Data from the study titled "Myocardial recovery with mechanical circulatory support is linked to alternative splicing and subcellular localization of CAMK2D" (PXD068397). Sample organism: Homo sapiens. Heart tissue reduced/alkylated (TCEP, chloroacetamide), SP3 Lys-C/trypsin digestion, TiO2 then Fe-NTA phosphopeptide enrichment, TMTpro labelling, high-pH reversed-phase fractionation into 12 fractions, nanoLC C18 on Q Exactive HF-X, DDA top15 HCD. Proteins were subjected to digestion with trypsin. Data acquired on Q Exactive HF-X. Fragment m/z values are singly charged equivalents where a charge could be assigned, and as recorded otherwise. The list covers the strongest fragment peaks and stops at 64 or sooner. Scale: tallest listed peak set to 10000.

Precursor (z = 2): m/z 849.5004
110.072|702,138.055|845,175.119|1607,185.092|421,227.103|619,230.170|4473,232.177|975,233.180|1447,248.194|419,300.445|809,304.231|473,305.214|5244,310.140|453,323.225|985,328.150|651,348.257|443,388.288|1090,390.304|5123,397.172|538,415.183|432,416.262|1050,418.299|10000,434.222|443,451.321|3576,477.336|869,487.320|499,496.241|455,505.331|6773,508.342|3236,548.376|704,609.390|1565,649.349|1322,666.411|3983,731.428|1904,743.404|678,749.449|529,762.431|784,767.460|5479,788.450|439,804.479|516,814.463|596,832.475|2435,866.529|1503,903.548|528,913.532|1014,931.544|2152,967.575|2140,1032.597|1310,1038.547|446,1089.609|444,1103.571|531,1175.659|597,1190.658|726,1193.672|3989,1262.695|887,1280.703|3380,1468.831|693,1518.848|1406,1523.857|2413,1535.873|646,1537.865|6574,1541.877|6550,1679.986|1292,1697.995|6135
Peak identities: 418.299 -> b(1) | 505.331 -> b(2) | 1697.995 -> parent | 767.460 -> y(5) | 305.214 -> cleaved tag | 390.304 -> a(1) | 1193.672 -> y(9) | 666.411 -> y(4) | 451.321 -> y(1) | 1280.703 -> y(10) | 508.342 -> y(2) | 832.475 -> b(5) | 931.544 -> b(6) | 967.575 -> y(7) | 731.428 -> b(4) | 609.390 -> y(3) | 866.529 -> y(6) | 1032.597 -> b(7) | 913.532 -> b(6)-H2O | 1262.695 -> y(10)-H2O | 477.336 -> a(2) | 1190.658 -> b(9) | 328.150 -> int. PET | 227.103 -> int. PE | 1175.659 -> y(9)-H2O | 814.463 -> b(5)-H2O | 749.449 -> y(5)-H2O | 903.548 -> a(6) | 804.479 -> a(5) | 487.320 -> b(2)-H2O | 310.140 -> int. PET-H2O | 1089.609 -> b(8) | 415.183 -> int. SPET | 185.092 -> int. SP
Sequence: (tmtpro)-ISPETVTGTGK(tmtpro) 0.99
Formula: C62[13C]14H130N14[15N]4O24
Calculated monoisotopic mass: 1696.9856 Da
Explained intensity: 66%
Bond coverage: 9 of 10
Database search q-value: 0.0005
From protein: Microtubule-associated protein 4 (MAP4, P27816)
Location: 623-633
Observed mass: 1696.986 Da
Order not shown by the fragments: P3-E4